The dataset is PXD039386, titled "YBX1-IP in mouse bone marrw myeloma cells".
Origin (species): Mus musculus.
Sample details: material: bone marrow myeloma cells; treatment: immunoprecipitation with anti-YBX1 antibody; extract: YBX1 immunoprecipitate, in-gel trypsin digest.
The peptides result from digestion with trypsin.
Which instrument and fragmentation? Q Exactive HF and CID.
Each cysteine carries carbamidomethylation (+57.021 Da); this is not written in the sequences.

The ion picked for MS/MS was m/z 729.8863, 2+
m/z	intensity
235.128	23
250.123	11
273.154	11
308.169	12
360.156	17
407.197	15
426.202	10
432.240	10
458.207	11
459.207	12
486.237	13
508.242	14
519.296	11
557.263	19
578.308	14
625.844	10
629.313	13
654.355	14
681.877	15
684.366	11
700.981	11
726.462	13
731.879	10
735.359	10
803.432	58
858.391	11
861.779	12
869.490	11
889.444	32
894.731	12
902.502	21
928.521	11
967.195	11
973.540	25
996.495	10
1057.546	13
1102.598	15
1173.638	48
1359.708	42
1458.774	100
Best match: VWAEAVHYVSGLK (confident, 99%)
Elemental formula: C69H103N17O18; Calculated monoisotopic mass: 1457.7667 Da; Mass error: -5.9 ppm; Bonds covered: 6 of 12; Source protein: Inhibitor of nuclear factor kappa-B kinase subunit alpha (Chuk, Q60680); Protein positions: 426-438; Protein's organism: Mus musculus
Fragment matches: 308.169 [internal-AVH]; 486.237 [b4]; 557.263 [b5]; 578.308 [y11-18(2+)]; 803.432 [y7]; 902.502 [y8]; 973.540 [y9]; 1102.598 [y10]; 1173.638 [y11]; 1359.708 [y12]; 1458.774 [p]